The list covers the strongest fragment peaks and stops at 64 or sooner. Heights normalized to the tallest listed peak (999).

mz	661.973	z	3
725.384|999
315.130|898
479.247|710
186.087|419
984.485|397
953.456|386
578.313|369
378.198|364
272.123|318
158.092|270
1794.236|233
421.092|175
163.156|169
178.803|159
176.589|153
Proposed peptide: NAEPNSSATQC[+57.0215]VFVTSSGK
Confidence: high, 90%
Molecular formula: C81H130N24O32S; Intensity explained: 74%; Bond coverage: 7 of 18; Observed mass: 1982.897 Da; Order not shown by the fragments: N1-A2, P4-Q10, C11-V12, S16-K19
Fragment ions: 725.384 y7; 315.130 b3; 479.247 y5; 186.087 b2; 984.485 y9; 578.313 y6; 378.198 y4; 158.092 a2

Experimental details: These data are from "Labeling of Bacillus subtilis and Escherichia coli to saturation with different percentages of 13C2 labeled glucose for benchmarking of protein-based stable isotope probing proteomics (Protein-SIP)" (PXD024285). Species listed for the study: Escherichia coli and Bacillus subtilis subsp. subtilis 6051-HGW. Benchmark for protein-based stable isotope probing: Escherichia coli and Bacillus subtilis pure cultures were grown to saturation labeling with glucose in which 0 to 10% was replaced by single-carbon labeled 13C2 glucose (eight levels, triplicate cultures). Proteomes were measured to test algorithms estimating 13C content of peptides. Experimental condition: strain: ATCC 6051; material: cells; medium: Bacillus minimal medium with glucose; treatment: glucose-2-13C labeling; dose: 0% 13C2 glucose (natural abundance). Proteins were cut into peptides with trypsin. Mass spectrometer: Q Exactive Plus. Fragmentation method: HCD.